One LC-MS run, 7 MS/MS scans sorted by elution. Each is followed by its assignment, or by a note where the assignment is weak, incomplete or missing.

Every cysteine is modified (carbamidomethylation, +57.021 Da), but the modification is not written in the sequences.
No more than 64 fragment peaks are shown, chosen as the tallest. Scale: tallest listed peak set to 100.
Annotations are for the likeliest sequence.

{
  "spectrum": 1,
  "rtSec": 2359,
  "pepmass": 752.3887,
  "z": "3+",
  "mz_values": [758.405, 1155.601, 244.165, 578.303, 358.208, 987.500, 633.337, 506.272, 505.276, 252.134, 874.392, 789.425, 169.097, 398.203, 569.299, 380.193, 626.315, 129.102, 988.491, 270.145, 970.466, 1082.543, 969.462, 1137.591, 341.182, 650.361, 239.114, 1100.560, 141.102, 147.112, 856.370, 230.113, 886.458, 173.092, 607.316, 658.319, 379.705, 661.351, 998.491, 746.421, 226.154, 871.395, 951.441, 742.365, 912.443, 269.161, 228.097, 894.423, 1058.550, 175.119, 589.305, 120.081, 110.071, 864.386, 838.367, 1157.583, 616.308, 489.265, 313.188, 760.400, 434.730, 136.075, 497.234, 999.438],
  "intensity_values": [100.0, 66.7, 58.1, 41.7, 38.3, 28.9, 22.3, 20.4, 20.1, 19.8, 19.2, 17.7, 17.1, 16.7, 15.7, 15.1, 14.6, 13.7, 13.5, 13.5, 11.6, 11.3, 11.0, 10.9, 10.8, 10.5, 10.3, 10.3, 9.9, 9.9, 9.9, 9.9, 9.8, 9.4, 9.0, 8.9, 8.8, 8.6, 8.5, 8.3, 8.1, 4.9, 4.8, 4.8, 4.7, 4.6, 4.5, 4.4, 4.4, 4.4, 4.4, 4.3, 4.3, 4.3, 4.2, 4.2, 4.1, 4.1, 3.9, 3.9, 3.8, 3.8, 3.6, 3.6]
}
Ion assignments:
147.112: y1 +K
244.165: y2 +P
489.265: y5 +SSA
661.351: y7 +TA
758.405: y8 +P
379.705: y8++
886.458: y9 +Q
987.500: y10 +T
1058.550: y11 +A
1155.601: y12 +P
578.303: y12++
658.319: b9
874.392: b11 +SE
1100.560: b13 +LL
129.102: y1-H2O
226.154: y2-H2O
434.730: y9-H2O++
1137.591: y12-H2O
569.299: y12-H2O++
228.097: b3-H2O
341.182: b4-H2O
398.203: b5-H2O
856.370: b11-H2O
969.462: b12-H2O
1082.543: b13-H2O
141.102: int. PA-CO
169.097: int. PA
173.092: int. AT
230.113: int. TQ
252.134: int. PAT-H2O
270.145: int. PAT
970.466: b12-H2O isotope
Peptide matches:
* ASSLGGGGASELLPATQPTASSAPK, 0.90
Calculated monoisotopic mass: 2254.1441 Da | Intensity explained: 67% | Backbone bonds with an ion: 11 of 24 | From protein: H2.0-like homeobox protein (HLX, Q14774) | Neutral mass: 2254.144 Da

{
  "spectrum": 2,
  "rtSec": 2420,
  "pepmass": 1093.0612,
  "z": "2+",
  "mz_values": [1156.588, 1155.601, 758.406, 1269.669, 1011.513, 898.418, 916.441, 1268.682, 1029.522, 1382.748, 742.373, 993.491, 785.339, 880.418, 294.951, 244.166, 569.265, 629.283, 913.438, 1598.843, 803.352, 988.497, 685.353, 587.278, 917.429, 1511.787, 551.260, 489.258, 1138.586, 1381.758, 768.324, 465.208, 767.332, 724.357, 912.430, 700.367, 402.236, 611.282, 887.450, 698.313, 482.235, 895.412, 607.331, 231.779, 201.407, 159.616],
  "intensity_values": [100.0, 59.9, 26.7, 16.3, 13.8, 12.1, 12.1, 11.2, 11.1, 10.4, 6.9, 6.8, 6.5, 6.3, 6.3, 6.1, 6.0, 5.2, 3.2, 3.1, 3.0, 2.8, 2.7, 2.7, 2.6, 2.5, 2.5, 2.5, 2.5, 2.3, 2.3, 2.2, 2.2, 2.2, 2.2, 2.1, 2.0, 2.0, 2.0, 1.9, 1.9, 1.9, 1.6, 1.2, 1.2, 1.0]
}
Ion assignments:
244.166: y2 +PK
402.236: y4 +SA
758.406: y8
887.450: y9 +Q(+0.98)
988.497: y10 +T
1156.588: y12 +PA
1269.669: y13 +L
1382.748: y14 +L
1511.787: y15 +E
1598.843: y16 +S
587.278: b8
803.352: b10 +SE
916.441: b11 +L
1029.522: b12 +L
1138.586: y12-H2O
569.265: b8-H2O
785.339: b10-H2O
898.418: b11-H2O
1011.513: b12-H2O
Peptide matches:
* SSLGGGGASELLPATQ(+0.98)PTASSAPK, 0.90
Calculated monoisotopic mass: 2184.0910 Da | Intensity explained: 63% | Backbone bonds with an ion: 10 of 23 | From protein: H2.0-like homeobox protein (HLX, Q14774) | Neutral mass: 2184.108 Da

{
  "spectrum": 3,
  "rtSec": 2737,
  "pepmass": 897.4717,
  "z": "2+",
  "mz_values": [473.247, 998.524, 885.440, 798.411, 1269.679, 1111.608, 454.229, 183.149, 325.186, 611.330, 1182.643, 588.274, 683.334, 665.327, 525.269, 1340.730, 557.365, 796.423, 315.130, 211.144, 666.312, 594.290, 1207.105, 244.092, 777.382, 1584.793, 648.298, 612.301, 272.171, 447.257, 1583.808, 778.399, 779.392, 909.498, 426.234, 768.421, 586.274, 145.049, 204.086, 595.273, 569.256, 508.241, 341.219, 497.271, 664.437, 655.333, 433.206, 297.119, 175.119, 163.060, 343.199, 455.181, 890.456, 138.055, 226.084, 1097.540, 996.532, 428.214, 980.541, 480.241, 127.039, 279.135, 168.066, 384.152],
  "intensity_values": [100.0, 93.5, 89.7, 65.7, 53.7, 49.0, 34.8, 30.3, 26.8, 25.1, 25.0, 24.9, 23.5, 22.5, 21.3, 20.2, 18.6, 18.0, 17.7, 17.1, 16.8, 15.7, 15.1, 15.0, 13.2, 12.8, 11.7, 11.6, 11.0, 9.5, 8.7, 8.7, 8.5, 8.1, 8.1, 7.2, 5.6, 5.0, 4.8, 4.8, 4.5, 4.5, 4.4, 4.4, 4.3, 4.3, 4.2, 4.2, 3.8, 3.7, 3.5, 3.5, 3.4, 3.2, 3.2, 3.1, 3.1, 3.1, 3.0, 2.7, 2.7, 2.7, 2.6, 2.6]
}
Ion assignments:
175.119: y1 +R
272.171: y2 +P
473.247: y4 +SN
588.274: y5 +N(+0.98)
798.411: y7 +PL
885.440: y8 +S
998.524: y9 +L
1111.608: y10 +I
1182.643: y11 +A
1269.679: y12 +S
1340.730: y13 +A
1583.808: y15 +NE
211.144: b2 +PI
325.186: b3 +N
454.229: b4 +E
525.269: b5 +A
612.301: b6 +S
683.334: b7 +A
796.423: b8 +I
909.498: b9 +L
996.532: b10 +S
508.241: b5-NH3
594.290: b6-H2O
595.273: b6-NH3
665.327: b7-H2O
666.312: b7-NH3
778.399: b8-H2O
779.392: b8-NH3
183.149: a2
426.234: a4
497.271: a5
768.421: a8
244.092: int. NE
297.119: int. NEA-H2O
315.130: int. NEA
343.199: int. ASAI
428.214: int. INEA
Peptide matches:
* PINEASAILSPLN(+0.98)SNPR, 0.99
Calculated monoisotopic mass: 1792.9319 Da | Intensity explained: 83% | Backbone bonds with an ion: 13 of 16 | From protein: H2.0-like homeobox protein (HLX, Q14774) | Neutral mass: 1792.929 Da

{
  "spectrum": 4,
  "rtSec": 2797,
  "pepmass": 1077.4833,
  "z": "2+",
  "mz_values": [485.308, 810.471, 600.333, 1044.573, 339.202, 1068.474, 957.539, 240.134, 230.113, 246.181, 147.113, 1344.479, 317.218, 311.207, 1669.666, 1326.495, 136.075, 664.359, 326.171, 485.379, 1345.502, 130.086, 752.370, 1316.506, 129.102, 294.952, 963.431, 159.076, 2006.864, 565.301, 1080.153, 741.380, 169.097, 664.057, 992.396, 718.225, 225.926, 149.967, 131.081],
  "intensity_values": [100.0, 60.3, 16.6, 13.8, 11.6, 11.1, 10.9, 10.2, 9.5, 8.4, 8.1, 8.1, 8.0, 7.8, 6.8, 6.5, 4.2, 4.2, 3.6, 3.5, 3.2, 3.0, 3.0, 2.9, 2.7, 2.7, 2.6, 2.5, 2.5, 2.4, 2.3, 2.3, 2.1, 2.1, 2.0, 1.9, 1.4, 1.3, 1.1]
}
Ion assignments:
147.113: y1 +K
246.181: y2 +V
317.218: y3 +A
485.308: y5 +PA
600.333: y6 +D
810.471: y8 +PL
957.539: y9 +F
1044.573: y10 +S
1669.666: b16
129.102: y1-H2O
130.086: y1-NH3
1326.495: b13-H2O
1068.474: parent-H2O++
131.081: int. SA-CO
159.076: int. SA
169.097: int. PA
240.134: int. PAA
326.171: int. PLD
339.202: int. PAAV
565.301: int. PLDPAA
136.075: Imm-Y
Peptide matches:
* (+42.01)-AYCSSAGPGGCSFPLDPAAVK, 0.90
Calculated monoisotopic mass: 2152.9558 Da | Intensity explained: 82% | Backbone bonds with an ion: 8 of 20 | From protein: H2.0-like homeobox protein (HLX, Q14774) | Neutral mass: 2152.952 Da

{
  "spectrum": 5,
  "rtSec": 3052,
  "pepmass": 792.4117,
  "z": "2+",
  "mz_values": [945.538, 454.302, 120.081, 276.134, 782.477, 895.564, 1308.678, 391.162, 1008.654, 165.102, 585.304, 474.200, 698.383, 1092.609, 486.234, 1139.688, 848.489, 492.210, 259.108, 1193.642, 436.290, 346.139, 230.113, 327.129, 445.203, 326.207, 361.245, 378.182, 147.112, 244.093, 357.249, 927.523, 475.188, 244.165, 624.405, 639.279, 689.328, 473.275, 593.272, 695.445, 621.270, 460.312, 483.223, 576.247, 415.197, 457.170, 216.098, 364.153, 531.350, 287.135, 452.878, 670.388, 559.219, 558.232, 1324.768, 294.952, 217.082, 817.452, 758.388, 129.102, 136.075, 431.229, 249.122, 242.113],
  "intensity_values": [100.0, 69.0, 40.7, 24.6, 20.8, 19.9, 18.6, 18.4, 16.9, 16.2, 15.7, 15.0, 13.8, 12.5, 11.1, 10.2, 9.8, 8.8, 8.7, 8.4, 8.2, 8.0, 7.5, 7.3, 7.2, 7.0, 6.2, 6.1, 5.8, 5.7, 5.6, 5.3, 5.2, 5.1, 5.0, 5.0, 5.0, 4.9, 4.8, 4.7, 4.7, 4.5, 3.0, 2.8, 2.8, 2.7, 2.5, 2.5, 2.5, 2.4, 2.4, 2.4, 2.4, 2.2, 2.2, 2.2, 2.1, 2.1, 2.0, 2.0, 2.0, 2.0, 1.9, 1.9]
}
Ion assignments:
147.112: y1 +K
361.245: y3 +LT
460.312: y4 +V
531.350: y5 +A
848.489: y8 +GPY
945.538: y9 +P
473.275: y9++
1092.609: y10 +F
1308.678: y12 +DT
276.134: b2 +FQ
391.162: b3 +D
492.210: b4 +T
639.279: b5 +F
129.102: y1-H2O
927.523: y9-H2O
259.108: b2-NH3
474.200: b4-H2O
475.188: b4-NH3
621.270: b5-H2O
216.098: int. QD-CO
217.082: int. DT
244.093: int. QD
249.122: int. TF
346.139: int. DTF-H2O
364.153: int. DTF
415.197: int. PGPY
431.229: int. PYAV
486.234: int. PGPYA
585.304: int. PGPYAV
120.081: Imm-F
136.075: Imm-Y
Peptide matches:
* FQDTFPGPYAVLTK, 0.99
Calculated monoisotopic mass: 1582.8031 Da | Intensity explained: 56% | Backbone bonds with an ion: 9 of 13 | From protein: H2.0-like homeobox protein (HLX, Q14774) | Neutral mass: 1582.809 Da

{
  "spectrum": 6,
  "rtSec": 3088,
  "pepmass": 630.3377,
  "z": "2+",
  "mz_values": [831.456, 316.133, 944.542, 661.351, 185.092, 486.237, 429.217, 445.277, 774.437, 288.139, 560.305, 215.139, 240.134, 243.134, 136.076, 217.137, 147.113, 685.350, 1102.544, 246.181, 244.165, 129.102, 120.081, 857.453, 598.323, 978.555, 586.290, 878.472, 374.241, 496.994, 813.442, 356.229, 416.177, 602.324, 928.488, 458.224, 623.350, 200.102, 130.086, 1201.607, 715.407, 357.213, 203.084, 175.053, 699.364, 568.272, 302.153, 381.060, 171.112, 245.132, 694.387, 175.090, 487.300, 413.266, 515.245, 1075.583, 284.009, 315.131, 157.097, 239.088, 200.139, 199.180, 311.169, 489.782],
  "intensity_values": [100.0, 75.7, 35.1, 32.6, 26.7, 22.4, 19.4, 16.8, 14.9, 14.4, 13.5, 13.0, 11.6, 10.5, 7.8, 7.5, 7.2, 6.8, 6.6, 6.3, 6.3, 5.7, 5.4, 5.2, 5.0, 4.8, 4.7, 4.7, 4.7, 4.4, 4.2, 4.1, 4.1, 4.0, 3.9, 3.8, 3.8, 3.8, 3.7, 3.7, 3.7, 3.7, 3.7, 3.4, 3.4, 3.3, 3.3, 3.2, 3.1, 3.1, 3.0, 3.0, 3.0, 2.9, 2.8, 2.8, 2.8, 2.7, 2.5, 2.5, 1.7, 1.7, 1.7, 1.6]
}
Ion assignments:
147.113: y1 +K
246.181: y2 +V
374.241: y3 +Q
445.277: y4 +A
560.305: y5 +D
661.351: y6 +T
774.437: y7 +L
831.456: y8 +G
944.542: y9 +L
1075.583: y10 +M
185.092: b2 +(+42.01)-AA
316.133: b3 +M
429.217: b4 +L
486.237: b5 +G
129.102: y1-H2O
130.086: y1-NH3
356.229: y3-H2O
357.213: y3-NH3
813.442: y8-H2O
157.097: a2
288.139: a3
171.112: int. LG
175.090: int. AM-CO
200.102: int. AQ
203.084: int. AM
215.139: int. LT
217.137: int. ML-CO
245.132: int. ML
302.153: int. MLG
315.131: int. DAQ
416.177: int. TDAQ
Peptide matches:
* (+42.01)-AAMLGLTDAQVK, 0.99
Calculated monoisotopic mass: 1258.6591 Da | Intensity explained: 76% | Backbone bonds with an ion: 10 of 11 | From protein: H2.0-like homeobox protein (HLX, Q14774) | Neutral mass: 1258.661 Da

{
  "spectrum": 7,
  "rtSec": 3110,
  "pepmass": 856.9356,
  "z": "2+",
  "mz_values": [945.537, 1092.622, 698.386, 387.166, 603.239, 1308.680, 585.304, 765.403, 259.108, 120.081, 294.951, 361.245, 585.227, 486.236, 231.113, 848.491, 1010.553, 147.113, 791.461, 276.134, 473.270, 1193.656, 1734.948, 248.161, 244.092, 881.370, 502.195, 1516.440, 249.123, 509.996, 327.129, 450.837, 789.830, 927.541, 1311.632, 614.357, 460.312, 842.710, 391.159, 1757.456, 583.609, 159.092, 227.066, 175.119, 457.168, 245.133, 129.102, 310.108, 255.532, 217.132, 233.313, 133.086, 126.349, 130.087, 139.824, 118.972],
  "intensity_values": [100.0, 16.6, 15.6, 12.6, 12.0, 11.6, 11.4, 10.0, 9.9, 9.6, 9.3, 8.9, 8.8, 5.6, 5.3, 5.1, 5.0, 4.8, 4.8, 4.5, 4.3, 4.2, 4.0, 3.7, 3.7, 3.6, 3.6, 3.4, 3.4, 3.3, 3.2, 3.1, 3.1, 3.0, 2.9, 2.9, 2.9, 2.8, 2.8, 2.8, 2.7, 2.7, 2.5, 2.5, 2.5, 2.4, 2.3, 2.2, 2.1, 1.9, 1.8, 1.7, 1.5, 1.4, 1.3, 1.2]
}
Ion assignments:
147.113: y1 +K
248.161: y2 +T
361.245: y3 +L
460.312: y4 +V
791.461: y7 +PYA
848.491: y8 +G
945.537: y9 +P
473.270: y9++
1092.622: y10 +F
1193.656: y11 +T
1308.680: y12 +D
276.134: b2 +QF
129.102: y1-H2O
130.087: y1-NH3
927.541: y9-H2O
259.108: b2-NH3
387.166: b3-NH3
502.195: b4-NH3
603.239: b5-NH3
231.113: int. TF-H2O
244.092: int. QD
249.123: int. TF
391.159: int. FQD
486.236: int. PGPYA
585.304: int. PGPYAV
120.081: Imm-F
Peptide matches:
* QFQDTFPGPYAVLTK isolated at M+1, 0.75
* Q(+0.98)FQDTFPGPYAVLTK, 0.10
From protein: H2.0-like homeobox protein (HLX, Q14774) | Neutral mass: 1711.857 Da (M+1 peak)

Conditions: This one is from Homo sapiens. Ions fragmented via HCD.